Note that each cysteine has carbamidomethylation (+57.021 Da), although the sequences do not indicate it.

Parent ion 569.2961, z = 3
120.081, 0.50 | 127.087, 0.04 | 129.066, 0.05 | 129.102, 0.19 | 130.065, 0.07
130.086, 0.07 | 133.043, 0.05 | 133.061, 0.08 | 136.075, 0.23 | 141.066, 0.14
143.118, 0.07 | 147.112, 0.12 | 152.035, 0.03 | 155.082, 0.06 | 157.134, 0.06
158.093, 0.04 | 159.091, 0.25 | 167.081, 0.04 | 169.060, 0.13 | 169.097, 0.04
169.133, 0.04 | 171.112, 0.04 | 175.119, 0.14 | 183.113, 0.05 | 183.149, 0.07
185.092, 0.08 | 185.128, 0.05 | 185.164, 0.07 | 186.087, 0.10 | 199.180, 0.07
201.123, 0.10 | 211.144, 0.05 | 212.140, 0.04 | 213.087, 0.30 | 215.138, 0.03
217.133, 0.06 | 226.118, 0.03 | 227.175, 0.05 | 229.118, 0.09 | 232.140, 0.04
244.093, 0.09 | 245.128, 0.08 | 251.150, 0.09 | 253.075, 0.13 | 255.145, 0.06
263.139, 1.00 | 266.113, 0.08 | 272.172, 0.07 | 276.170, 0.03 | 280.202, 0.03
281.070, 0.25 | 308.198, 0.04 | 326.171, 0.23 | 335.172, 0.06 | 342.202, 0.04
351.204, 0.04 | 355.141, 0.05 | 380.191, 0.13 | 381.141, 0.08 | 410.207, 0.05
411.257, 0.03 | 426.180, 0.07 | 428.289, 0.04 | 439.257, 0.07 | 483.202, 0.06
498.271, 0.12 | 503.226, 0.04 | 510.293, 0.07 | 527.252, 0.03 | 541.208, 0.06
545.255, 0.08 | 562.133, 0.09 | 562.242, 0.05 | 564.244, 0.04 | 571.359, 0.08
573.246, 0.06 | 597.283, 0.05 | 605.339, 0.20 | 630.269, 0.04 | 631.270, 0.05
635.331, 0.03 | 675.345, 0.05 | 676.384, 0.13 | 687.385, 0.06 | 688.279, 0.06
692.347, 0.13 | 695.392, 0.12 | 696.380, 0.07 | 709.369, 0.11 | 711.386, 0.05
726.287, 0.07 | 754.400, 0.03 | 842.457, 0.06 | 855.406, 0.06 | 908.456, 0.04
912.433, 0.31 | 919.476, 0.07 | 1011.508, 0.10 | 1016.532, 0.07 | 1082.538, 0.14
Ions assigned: 147.112 is y1+ +K; 351.204 is y3+ +GF; 498.271 is y4+ +F; 635.331 is y5+ +H; 692.347 is y6+ +G; 855.406 is y7+ +Y; 912.433 is y8+ +G; 1011.508 is y9+ +V; 1082.538 is y10+ +A; 186.087 is b2+ +AN; 129.102 is y1-H2O+; 130.086 is y1-NH3+; 276.170 is y2-H2O+; 169.060 is b2-NH3+; 266.113 is b3-NH3+; 381.141 is b4-NH3+; 158.093 is a2+; 255.145 is a3+; 326.171 is int(PDL); 342.202 is int(DLL); 439.257 is int(PDLL); 510.293 is int(PDLLA); 120.081 is imm F; 136.075 is imm Y
Candidates:
#1 ANPDLLAVGYGHFGFK - firm, 99%
PTMs: none
Monoisotopic mass: 1704.8624 Da
Precursor error: +2.4 ppm
Matched intensity: 31%
Cleavages seen: 10 of 15
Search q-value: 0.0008

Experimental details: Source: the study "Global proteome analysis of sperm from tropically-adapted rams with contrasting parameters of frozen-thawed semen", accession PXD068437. Sample origin: Ovis aries. Protease for the digest: trypsin. The mass spectrometer was Q Exactive Plus.